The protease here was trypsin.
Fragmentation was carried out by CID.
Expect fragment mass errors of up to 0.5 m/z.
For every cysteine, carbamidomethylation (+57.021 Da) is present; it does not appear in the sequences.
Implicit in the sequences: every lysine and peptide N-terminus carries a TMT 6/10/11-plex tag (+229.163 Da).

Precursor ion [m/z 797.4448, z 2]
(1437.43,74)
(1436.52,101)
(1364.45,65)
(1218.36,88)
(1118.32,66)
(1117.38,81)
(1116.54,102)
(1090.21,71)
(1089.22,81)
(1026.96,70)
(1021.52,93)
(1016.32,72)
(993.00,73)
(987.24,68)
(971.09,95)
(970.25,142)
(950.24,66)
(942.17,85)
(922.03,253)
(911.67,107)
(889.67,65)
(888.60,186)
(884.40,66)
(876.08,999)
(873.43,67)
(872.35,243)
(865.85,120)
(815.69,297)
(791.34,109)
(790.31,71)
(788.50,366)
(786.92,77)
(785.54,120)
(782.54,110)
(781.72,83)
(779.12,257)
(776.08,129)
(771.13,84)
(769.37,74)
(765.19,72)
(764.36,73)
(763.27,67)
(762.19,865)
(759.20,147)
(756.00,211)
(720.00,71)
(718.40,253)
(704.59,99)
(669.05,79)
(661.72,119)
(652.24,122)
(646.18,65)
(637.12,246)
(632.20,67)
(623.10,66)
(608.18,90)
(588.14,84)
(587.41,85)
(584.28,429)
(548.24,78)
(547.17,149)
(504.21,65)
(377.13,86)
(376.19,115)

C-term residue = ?
That is lysine (K).

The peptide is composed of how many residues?
A total of 8 residues.

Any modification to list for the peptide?
No.

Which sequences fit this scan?
1. FQFYFQQK - 0.99

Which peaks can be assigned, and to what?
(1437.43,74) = ?
(1436.52,101) = ?
(1364.45,65) = ?
(1218.36,88) = b7
(1118.32,66) = ?
(1117.38,81) = ?
(1116.54,102) = ?
(1090.21,71) = ?
(1089.22,81) = ?
(1026.96,70) = ?
(1021.52,93) = ?
(1016.32,72) = ?
(993.00,73) = ?
(987.24,68) = ?
(971.09,95) = ?
(970.25,142) = ?
(950.24,66) = ?
(942.17,85) = ?
(922.03,253) = ?
(911.67,107) = ?
(889.67,65) = ?
(888.60,186) = ?
(884.40,66) = ?
(876.08,999) = ?
(873.43,67) = ?
(872.35,243) = ?
(865.85,120) = ?
(815.69,297) = ?
(791.34,109) = ?
(790.31,71) = ?
(788.50,366) = precursor-H2O^2+
(786.92,77) = ?
(785.54,120) = ?
(782.54,110) = ?
(781.72,83) = ?
(779.12,257) = ?
(776.08,129) = ?
(771.13,84) = ?
(769.37,74) = ?
(765.19,72) = ?
(764.36,73) = ?
(763.27,67) = ?
(762.19,865) = ?
(759.20,147) = ?
(756.00,211) = ?
(720.00,71) = ?
(718.40,253) = ?
(704.59,99) = ?
(669.05,79) = ?
(661.72,119) = ?
(652.24,122) = b3
(646.18,65) = ?
(637.12,246) = ?
(632.20,67) = y3
(623.10,66) = ?
(608.18,90) = ?
(588.14,84) = ?
(587.41,85) = ?
(584.28,429) = ?
(548.24,78) = ?
(547.17,149) = ?
(504.21,65) = y2
(377.13,86) = ?
(376.19,115) = y1